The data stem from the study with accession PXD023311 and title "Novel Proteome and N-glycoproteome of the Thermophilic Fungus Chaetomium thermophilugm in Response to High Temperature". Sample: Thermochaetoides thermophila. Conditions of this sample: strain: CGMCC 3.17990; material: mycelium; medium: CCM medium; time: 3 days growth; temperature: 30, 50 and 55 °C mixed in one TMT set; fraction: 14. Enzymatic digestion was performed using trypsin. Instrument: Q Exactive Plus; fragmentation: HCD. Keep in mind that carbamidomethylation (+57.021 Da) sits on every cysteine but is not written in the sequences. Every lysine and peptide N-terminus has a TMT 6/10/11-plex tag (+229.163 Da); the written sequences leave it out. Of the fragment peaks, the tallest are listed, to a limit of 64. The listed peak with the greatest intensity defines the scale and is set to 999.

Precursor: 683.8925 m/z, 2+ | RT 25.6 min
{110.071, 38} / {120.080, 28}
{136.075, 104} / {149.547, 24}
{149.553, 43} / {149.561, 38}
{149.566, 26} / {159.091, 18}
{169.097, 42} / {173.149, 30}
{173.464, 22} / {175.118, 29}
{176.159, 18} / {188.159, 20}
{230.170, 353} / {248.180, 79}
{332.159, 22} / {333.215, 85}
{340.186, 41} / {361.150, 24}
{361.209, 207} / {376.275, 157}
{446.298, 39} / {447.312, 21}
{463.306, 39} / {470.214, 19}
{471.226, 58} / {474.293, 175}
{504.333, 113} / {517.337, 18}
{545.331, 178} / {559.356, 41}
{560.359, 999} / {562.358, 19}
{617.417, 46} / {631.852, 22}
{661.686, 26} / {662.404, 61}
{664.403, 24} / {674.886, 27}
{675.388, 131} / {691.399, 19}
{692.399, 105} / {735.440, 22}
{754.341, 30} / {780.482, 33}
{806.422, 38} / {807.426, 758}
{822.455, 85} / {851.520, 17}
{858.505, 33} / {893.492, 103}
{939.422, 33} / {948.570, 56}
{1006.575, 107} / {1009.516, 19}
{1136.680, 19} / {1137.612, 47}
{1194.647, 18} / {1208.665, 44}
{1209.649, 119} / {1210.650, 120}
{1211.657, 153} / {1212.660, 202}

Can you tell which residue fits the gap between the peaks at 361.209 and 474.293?
They sit 113.084 apart, and that matches leucine or isoleucine (L/I) (residue mass 113.084).

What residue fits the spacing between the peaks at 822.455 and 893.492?
The difference is 71.037, which corresponds to alanine (A), residue mass 71.037.

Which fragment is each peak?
{"y1": 376.275, "y2": 463.306, "y3": 560.359, "y4": 675.388, "y5": 822.455, "y6": 893.492, "y7": 1006.575, "b1": 361.209, "b2": 474.293, "b3": 545.331, "b4": 692.399, "b5": 807.426, "a1": 333.215, "a2": 446.298, "a3": 517.337, "a4": 664.403, "p-H2O^2": 674.886, "F immonium": 120.080, "intact tag": 230.170}

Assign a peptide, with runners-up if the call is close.
1. MLAFDPSK (prob. 99%)